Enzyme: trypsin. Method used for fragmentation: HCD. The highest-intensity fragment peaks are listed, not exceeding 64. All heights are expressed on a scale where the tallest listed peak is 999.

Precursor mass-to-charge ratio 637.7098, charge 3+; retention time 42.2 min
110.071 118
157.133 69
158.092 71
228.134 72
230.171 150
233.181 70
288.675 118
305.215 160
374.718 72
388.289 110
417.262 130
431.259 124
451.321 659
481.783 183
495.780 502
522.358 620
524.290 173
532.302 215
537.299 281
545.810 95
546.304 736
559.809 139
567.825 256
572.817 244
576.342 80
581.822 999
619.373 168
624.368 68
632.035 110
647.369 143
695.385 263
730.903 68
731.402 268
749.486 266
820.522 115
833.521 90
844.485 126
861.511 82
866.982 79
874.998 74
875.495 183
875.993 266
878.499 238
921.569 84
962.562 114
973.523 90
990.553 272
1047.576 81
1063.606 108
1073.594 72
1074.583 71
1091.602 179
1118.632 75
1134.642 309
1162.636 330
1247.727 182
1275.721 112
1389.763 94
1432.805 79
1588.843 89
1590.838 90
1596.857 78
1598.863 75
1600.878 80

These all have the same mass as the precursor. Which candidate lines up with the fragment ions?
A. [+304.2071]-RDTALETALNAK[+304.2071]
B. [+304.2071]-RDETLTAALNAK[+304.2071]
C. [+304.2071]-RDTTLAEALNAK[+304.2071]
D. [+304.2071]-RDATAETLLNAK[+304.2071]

Choose A, [+304.2071]-RDTALETALNAK[+304.2071]. The number of matched b and y ions is 20 for A, 14 for B, 16 for C and 13 for D.

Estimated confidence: high
Assignments: internal LN 228.134, b2++ 288.675, tag ion 305.215, b4++ 374.718, b5++ 431.259, y1 451.321, b6++ 495.780, y2 522.358, b7-H2O++ 537.299, b7++ 546.304, b8-H2O++ 572.817, b2 576.342, b8++ 581.822, y3-NH3 619.373, precursor-NH3+++ 632.035, b10++ 695.385, b11++ 730.903, b4-NH3 731.402, y4 749.486, y5 820.522, a5 833.521, b5-NH3 844.485, b5 861.511, y6 921.569, a6 962.562, b6-NH3 973.523, b6 990.553, a7 1063.606, b7-H2O 1073.594, b7-NH3 1074.583, b7 1091.602, a8 1134.642, b8 1162.636, a9 1247.727, b9 1275.721, b10 1389.763, y11-H2O 1432.805